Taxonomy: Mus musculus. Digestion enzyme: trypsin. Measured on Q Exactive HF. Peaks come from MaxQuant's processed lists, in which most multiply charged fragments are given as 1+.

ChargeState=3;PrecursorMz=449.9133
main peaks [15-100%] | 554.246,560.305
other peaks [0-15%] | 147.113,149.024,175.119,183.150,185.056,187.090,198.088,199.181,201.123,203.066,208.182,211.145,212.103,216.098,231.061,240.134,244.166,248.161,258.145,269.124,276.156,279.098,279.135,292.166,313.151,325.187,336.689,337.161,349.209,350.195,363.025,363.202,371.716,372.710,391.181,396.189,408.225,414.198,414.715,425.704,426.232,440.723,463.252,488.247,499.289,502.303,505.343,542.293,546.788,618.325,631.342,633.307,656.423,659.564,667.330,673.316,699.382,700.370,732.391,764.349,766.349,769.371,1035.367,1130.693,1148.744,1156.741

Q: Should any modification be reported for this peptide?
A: Modifications to report: none.

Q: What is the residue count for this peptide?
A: Residue count: 12.

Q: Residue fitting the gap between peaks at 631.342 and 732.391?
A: The residue mass of threonine (T) is 101.048, which matches the gap of 101.049.

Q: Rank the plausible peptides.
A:
#1 YKPLNTAPNTTK - confident, 99%

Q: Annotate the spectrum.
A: 147.113 y1, 183.150 internal-PL-CO, 198.088 internal-NT-H2O, 211.145 internal-PL, 212.103 internal-PN, 216.098 internal-NT, 248.161 y2, 292.166 b2, 313.151 internal-PNT, 325.187 internal-PLN, 349.209 y3, 350.195 b6-H2O++, 414.198 internal-PNTT, 414.715 y8-H2O++, 463.252 y4, 502.303 b4, 542.293 y5-H2O, 560.305 y5, 631.342 y6, 699.382 b6-H2O, 700.370 b6-NH3, 732.391 y7

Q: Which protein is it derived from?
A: Serine/threonine-protein phosphatase 1 regulatory subunit 10 (Ppp1r10, Q80W00), residues 263 to 274.

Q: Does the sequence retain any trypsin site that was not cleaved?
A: None were missed.